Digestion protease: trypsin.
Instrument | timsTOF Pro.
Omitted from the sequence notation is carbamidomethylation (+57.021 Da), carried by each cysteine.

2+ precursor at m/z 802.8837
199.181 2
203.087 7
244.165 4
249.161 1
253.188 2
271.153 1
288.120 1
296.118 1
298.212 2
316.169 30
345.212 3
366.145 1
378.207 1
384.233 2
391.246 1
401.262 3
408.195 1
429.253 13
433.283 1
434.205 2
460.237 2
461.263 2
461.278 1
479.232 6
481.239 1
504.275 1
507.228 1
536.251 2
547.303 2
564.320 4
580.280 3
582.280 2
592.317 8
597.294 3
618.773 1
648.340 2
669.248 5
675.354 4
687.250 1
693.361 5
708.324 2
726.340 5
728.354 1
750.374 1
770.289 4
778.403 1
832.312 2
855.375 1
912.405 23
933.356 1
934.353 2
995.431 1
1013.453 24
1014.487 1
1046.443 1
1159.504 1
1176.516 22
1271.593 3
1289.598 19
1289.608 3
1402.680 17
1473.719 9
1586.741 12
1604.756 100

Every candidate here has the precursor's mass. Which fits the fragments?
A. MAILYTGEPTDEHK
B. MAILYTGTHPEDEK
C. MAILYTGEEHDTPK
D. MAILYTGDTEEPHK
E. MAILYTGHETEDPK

C, sequence MAILYTGEEHDTPK. How many b and y ions does each candidate match? 15 for A, 14 for B, 19 for C, 14 for D and 15 for E.

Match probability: 99%
Peak identities: 244.165 y2, 345.212 y3, 460.237 y4, 597.294 y5, 726.340 y6, 855.375 y7, 912.405 y8, 1013.453 y9, 507.228 y9(2+), 1176.516 y10, 1289.598 y11, 1402.680 y12, 1473.719 y13, 203.087 b2, 316.169 b3, 429.253 b4, 592.317 b5, 693.361 b6, 750.374 b7, 708.324 y6-18, 995.431 y9-18, 1271.593 y11-18, 728.354 y13-18(2+), 675.354 b6-18, 564.320 a5, 1604.756 p, 288.120 TGE internal, 298.212 AIL internal, 461.278 AILY internal